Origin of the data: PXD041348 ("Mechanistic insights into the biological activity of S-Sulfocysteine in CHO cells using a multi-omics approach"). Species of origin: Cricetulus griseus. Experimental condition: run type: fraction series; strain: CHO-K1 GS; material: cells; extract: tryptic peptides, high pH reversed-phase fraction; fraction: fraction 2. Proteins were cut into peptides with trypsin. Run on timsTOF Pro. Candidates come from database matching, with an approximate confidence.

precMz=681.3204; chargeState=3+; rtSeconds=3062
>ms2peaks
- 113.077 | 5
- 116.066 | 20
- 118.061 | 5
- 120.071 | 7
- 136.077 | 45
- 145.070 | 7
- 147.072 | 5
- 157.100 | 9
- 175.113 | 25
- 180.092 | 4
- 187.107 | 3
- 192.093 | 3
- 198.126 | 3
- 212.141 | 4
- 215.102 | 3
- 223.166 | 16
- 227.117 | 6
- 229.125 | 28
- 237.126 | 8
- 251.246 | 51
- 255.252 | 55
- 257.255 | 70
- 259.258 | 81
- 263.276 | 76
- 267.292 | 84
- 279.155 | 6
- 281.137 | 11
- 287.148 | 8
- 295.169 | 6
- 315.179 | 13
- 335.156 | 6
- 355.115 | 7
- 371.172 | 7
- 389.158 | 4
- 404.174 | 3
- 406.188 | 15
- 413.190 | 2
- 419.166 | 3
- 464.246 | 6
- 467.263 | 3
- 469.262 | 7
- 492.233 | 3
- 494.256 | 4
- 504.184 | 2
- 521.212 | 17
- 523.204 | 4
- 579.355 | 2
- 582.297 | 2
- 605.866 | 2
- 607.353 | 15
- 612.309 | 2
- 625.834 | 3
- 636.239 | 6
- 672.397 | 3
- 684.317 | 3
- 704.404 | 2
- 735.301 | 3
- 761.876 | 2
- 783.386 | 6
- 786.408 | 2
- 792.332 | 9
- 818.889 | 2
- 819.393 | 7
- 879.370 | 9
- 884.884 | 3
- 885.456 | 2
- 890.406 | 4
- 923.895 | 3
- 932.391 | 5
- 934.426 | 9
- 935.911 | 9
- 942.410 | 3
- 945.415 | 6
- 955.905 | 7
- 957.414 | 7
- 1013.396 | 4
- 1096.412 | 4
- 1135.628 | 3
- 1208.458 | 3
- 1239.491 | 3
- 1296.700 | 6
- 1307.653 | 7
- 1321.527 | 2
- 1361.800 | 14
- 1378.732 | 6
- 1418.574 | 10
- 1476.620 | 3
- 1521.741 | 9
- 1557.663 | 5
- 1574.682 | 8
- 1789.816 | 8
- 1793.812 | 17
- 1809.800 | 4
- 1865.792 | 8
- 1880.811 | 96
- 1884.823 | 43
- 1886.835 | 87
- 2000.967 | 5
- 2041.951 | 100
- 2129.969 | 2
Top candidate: [TMTpro]-YRPPQGC[Carbamidomethyl]SGVDDC[Carbamidomethyl]AR
Probability correct: 99%
Competing matches: none found
Formula: C77[13C]7H133N25[15N]2O28S2; Explained intensity: 23%; Backbone bonds with an ion: 11 of 14; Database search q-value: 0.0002; Observed mass: 2040.939 Da
Fragment matches: 2041.951 p, 136.077 Y immonium, 229.125 y2-NH3, 521.212 y4, 406.188 y3, 607.353 b2-NH3, 1418.574 y13, 792.332 y7, 1521.741 b11, 934.426 b14++, 879.370 y8, 1574.682 y14, 1307.653 b9, 636.239 y5, 1557.663 y14-NH3, 389.158 y3-NH3, 1096.412 y10, 890.406 b13-NH3++, 735.301 y6, 1321.527 y12, 818.889 b12++, 704.404 b3-NH3, 504.184 y4-NH3, 582.297 b7++